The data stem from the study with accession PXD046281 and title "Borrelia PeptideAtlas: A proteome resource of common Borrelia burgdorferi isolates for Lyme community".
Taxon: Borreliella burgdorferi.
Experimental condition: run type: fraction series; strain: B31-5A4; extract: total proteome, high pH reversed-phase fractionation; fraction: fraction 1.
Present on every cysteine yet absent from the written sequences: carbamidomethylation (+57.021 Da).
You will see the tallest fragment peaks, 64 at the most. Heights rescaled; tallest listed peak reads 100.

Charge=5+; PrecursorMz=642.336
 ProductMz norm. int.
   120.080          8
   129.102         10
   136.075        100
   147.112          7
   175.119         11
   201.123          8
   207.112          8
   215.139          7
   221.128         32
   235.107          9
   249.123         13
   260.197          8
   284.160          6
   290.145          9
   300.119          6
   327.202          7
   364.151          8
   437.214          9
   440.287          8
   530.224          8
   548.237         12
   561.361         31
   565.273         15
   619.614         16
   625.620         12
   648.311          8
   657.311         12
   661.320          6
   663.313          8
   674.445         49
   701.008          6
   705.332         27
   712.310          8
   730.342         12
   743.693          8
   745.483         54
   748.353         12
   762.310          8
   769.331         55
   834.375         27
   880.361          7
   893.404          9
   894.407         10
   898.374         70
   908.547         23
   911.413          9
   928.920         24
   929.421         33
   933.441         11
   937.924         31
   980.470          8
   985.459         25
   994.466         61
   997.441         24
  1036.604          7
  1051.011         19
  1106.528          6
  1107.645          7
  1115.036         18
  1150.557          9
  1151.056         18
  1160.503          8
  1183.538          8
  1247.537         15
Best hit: no peptide assigned
Precursor neutral mass: 3206.644 Da